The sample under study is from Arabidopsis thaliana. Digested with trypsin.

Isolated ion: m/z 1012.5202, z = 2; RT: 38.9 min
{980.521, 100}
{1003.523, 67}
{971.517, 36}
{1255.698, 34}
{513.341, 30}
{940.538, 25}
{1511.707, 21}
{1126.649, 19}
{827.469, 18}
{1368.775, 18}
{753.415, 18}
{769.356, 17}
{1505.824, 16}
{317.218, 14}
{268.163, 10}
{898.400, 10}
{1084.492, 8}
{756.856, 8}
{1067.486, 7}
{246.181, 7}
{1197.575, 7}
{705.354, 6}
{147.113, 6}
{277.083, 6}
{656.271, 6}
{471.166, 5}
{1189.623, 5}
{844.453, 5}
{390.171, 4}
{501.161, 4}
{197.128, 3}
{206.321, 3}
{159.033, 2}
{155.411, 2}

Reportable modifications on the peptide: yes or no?
Yes, list oxidation on M2.

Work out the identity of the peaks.
147.113: y1
246.181: y2
317.218: y3
513.341: y5
827.469: y8
940.538: y9
1126.649: y11
1255.698: y12
1368.775: y13
1505.824: y14
753.415: y14(2+)
277.083: b2
390.171: b3
656.271: b5
769.356: b6
898.400: b7
1084.492: b9
1197.575: b10
1511.707: b13
705.354: b6-CH4SO
980.521: p-CH4SO(2+)
1003.523: p-H2O(2+)
197.128: int(PV)
268.163: int(PVA)

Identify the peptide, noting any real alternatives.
{"EM[Oxidation]LEHLESVLANEPVAVK": 0.99}

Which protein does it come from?
Probable alpha,alpha-trehalose-phosphate synthase [UDP-forming] 7 (TPS7, Q9LMI0), residues 720 to 737.

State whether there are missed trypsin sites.
No missed cleavages.

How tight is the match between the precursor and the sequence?
The calculated m/z comes out at 1012.5221, for an error of -1.8 ppm.